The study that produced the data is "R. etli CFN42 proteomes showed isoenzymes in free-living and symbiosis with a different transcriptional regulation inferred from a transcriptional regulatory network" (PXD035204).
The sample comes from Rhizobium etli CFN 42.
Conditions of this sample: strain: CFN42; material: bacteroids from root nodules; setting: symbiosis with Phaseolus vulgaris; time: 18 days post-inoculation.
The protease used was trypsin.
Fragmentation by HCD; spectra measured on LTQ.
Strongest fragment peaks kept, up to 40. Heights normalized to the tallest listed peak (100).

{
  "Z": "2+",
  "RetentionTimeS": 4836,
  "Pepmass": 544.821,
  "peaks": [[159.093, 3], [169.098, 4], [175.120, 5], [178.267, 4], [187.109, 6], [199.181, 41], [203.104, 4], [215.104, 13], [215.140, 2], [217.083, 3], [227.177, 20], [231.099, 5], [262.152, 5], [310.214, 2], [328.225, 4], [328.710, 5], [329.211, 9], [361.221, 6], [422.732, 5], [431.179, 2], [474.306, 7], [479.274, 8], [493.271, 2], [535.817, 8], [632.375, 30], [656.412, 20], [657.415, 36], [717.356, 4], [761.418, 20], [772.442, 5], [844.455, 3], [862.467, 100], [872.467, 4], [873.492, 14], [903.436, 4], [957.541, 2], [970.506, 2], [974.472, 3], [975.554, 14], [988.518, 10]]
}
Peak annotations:
  862.47 y8
  199.18 a2
  632.38 y6
  227.18 b2
  761.42 y7
  975.55 y9
  479.27 y9-H2O²⁺
  535.82 parent-H2O²⁺
  474.31 y4
  187.11 int VS
  361.22 y3
  422.73 y8-H2O²⁺
  231.10 int TE
  262.15 y2
  175.12 y1
  203.10 int TE-CO
  328.23 b3
  169.10 int VS-H2O
  844.46 y8-H2O
  217.08 int ES
  215.14 int LT
  957.54 y9-H2O
  310.21 b3-H2O
Possible peptides:
  ILTESAIVSR, probability 0.99
Calculated mass: 1087.6237 Da
Share of listed intensity explained: 68%
Organism: Rhizobium etli
Order taken from the database: S5-A6